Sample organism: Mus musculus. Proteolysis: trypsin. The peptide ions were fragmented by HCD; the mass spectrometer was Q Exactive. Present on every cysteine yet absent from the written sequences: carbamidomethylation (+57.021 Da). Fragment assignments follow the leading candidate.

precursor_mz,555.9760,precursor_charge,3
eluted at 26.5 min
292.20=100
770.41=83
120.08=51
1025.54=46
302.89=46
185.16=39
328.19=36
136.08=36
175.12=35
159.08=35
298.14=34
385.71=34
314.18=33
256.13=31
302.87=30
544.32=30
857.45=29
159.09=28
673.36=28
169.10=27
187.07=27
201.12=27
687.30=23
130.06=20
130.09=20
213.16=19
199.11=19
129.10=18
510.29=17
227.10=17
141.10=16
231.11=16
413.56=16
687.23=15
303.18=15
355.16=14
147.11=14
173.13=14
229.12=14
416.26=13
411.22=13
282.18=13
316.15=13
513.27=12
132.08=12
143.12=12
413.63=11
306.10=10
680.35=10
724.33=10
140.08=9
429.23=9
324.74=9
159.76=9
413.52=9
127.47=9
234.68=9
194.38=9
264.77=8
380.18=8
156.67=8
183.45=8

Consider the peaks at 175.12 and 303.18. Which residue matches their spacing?
It works out to 128.06, which fits glutamine (Q) (residue mass 128.06).

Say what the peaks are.
175.12 y1; 185.16 a2; 213.16 b2; 256.13 internal PAS; 282.18 internal IPA; 298.14 internal DIS-H2O; 303.18 y2; 316.15 internal DIS; 328.19 b3; 355.16 internal PEQ; 385.71 y6(2+); 416.26 y3; 429.23 internal LDIS; 510.29 b5-H2O; 513.27 y9(2+); 544.32 y4; 673.36 y5; 770.41 y6; 857.45 y7; 1025.54 y9

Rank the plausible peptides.
#1 VLDISIPASPEQIQR - 0.99

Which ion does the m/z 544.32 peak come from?
For m/z 544.32, the assignment is y4: the last 4 residues (QIQR), charge 1+.